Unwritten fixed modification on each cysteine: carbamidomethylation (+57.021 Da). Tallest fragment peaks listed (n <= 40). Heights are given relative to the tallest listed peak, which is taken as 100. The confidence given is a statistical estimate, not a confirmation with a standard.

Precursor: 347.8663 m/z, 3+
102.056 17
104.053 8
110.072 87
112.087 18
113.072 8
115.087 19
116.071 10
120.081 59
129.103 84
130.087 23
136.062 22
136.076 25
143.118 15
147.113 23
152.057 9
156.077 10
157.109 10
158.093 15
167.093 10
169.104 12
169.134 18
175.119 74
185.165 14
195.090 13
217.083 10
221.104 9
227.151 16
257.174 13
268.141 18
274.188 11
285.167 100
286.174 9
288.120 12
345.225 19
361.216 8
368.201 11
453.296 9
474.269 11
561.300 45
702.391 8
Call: RQPVSEAVR, almost certain
Formula: C43H76N16O14 | Theoretical neutral mass: 1040.5727 Da | Precursor mass error: +4.2 ppm | Share of listed intensity explained: 40% | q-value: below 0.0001 | From protein: Triacylglycerol lipase (NCU02148, Q7SER8) | Protein positions: 68-76 | Protein's organism: Neurospora crassa
Peak identities: y1 at 175.119; y2 at 274.188; y3 at 345.225; y4 at 474.269; y5 at 561.300; b2 at 285.167; y1-H2O at 157.109; y1-NH3 at 158.093; b2-NH3 at 268.141; a2 at 257.174; internal SEA at 288.120; immonium E at 102.056; immonium R-NH3 at 112.087

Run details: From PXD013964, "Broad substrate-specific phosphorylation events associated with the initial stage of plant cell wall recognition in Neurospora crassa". This sample is of Neurospora crassa origin. Sample details: strain: FGSC 2489; genotype: wild type; medium: Vogel's salts, pre-grown on 2% sucrose; treatment: D-galacturonic acid + L-rhamnose; dose: 1 mM each; time: 2 minute. Protease for the digest: trypsin. Spectra were acquired on Q Exactive.